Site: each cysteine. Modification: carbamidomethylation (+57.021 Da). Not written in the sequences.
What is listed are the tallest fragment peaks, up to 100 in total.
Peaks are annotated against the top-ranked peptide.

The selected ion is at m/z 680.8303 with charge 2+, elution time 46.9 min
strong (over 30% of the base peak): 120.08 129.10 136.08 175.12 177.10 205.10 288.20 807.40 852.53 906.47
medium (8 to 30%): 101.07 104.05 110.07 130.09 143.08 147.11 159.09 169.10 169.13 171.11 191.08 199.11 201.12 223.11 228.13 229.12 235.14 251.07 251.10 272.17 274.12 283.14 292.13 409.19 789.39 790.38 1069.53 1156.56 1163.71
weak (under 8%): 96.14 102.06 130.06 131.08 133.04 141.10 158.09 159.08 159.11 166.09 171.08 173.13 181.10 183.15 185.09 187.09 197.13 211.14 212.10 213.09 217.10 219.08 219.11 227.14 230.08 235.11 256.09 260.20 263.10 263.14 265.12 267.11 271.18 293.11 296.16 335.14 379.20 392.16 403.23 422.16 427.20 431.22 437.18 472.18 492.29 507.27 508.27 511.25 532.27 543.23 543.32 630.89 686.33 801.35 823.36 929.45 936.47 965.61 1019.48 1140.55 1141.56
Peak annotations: 175.12 -> y1 +R | 288.20 -> y2 +I | 403.23 -> y3 +D | 532.27 -> y4 +E | 807.40 -> y6 +QF | 906.47 -> y7 +V | 1069.53 -> y8 +Y | 1156.56 -> y9 +S | 205.10 -> b2 +GF | 292.13 -> b3 +S | 158.09 -> y1-NH3 | 271.18 -> y2-NH3 | 789.39 -> y6-H2O | 790.38 -> y6-NH3 | 187.09 -> b2-H2O | 274.12 -> b3-H2O | 437.18 -> b4-H2O | 177.10 -> a2 | 201.12 -> int(DI-CO) | 217.10 -> int(FS-H2O) | 223.11 -> int(SY-CO) | 228.13 -> int(VQ) | 229.12 -> int(DI) | 235.11 -> int(FS) | 235.14 -> int(YV-CO) | 251.10 -> int(SY) | 263.14 -> int(YV) | 101.07 -> imm. Q | 102.06 -> imm. E | 120.08 -> imm. F | 136.08 -> imm. Y
Interpretation: GFSYVQFEDIR [99%]
Chemical formula: C63H89N15O19
Error: +0.1 ppm
Bonds covered: 8 of 10
Observed mass: 1359.646 Da
Residues the ladder does not order: G1-F2, Q6-F7

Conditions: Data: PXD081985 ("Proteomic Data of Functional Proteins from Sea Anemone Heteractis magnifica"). The sample: organism: Heteractis magnifica; material: tentacle tissue. Proteolysis was carried out with trypsin. Acquisition: HCD on Q Exactive.